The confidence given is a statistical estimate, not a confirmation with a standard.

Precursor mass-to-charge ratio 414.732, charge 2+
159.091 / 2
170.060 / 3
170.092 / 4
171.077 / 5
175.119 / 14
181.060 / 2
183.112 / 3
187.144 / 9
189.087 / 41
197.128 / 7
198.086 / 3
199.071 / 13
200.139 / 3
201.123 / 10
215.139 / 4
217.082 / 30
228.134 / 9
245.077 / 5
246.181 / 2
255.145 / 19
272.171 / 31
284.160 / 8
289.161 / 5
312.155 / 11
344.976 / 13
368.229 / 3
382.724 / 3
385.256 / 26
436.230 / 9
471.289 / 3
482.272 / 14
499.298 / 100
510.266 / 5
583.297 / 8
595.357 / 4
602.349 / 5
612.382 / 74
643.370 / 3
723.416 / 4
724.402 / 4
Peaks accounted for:
175.12 → y1 +R
272.17 → y2 +P
385.26 → y3 +L
499.30 → y4 +N
612.38 → y5 +L
217.08 → b2 +DT
255.15 → y2-17
368.23 → y3-17
482.27 → y4-17
595.36 → y5-17
199.07 → b2-18
312.16 → b3-18
189.09 → a2
187.14 → int TL-28
197.13 → int TL-18
200.14 → int LN-28
215.14 → int TL
228.13 → int LN
Possible peptides: {"DTLNLPR": "confident"}
Mods: none | Molecular formula: C35H61N11O12 | Calculated monoisotopic mass: 827.4501 Da | Explained intensity: 79% | Bonds covered: 5 of 6 | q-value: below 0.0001 | Organism: Aquifex aeolicus | Precursor neutral mass: 827.449 Da | Order taken from the database: D1-T2

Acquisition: Source species: Aquifex aeolicus. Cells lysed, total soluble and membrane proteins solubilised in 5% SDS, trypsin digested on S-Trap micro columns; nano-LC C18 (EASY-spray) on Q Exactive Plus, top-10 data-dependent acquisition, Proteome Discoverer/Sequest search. Sample conditions: strain: VF5; material: cells; medium: SME mineral medium with thiosulfate under H2/CO2; time: late exponential phase; extract: total protein extract (5% SDS), S-Trap digestion. The enzyme used for digestion was trypsin. Fragmentation was done with HCD.